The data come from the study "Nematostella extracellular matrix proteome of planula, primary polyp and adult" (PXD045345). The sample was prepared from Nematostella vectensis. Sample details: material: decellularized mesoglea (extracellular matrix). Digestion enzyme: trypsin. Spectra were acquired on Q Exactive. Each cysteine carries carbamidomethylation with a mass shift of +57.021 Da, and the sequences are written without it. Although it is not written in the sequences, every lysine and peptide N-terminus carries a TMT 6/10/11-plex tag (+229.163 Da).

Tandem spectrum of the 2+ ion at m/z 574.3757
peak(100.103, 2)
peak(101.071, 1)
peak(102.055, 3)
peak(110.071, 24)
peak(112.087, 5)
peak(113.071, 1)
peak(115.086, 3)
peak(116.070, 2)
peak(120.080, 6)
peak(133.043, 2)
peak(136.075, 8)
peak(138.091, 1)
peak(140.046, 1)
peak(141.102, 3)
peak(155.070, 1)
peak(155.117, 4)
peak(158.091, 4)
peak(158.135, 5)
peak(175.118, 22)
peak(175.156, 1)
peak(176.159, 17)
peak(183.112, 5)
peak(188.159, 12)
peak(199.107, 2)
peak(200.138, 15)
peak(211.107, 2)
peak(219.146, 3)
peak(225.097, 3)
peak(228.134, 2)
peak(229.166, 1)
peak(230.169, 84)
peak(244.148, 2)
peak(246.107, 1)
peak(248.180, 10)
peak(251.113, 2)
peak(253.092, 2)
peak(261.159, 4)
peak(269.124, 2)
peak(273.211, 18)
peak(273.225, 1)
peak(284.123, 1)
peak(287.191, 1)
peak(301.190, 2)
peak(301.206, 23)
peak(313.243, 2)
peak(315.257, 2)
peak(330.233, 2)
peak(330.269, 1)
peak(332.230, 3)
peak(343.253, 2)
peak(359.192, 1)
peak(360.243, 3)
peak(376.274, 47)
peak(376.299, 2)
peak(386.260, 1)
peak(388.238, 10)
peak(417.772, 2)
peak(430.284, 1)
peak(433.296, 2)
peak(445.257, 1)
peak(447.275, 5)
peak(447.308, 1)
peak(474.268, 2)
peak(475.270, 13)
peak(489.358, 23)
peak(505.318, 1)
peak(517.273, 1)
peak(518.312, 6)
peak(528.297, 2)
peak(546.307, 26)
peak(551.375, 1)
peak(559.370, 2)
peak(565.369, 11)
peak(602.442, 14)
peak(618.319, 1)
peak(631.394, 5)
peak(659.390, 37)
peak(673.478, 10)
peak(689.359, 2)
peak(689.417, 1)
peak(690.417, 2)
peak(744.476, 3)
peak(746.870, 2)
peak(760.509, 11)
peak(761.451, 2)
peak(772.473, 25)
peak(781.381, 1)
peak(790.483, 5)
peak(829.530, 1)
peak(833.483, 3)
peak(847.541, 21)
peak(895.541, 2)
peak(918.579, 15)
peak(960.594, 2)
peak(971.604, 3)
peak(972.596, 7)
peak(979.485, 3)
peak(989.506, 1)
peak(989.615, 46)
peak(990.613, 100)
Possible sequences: {"ASSALLK": "99%"}
PTMs: only the fixed ones | Monoisotopic mass: 1146.7378 Da | Precursor mass error: -0.8 ppm | Explained intensity: 49% | Bond coverage: 6 of 6 | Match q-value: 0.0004 | Protein match: DNA polymerase (NEMVEDRAFT_v1g233970, A7RH52) | Location: 966-972 | Organism: Nematostella vectensis | Neutral mass: 1146.737 Da | Residues whose order the peaks leave open: none
Ions assigned: 376.274 y1 | 489.358 y2 | 602.442 y3 | 673.478 y4 | 760.509 y5 | 847.541 y6 | 301.206 b1 | 388.238 b2 | 475.270 b3 | 546.307 b4 | 659.390 b5 | 772.473 b6 | 829.530 y6-H2O | 528.297 b4-H2O | 273.211 a1 | 360.243 a2 | 447.275 a3 | 518.312 a4 | 631.394 a5 | 744.476 a6 | 565.369 precursor-H2O^2+ | 246.107 internal SSA | 359.192 internal SSAL | 230.169 intact tag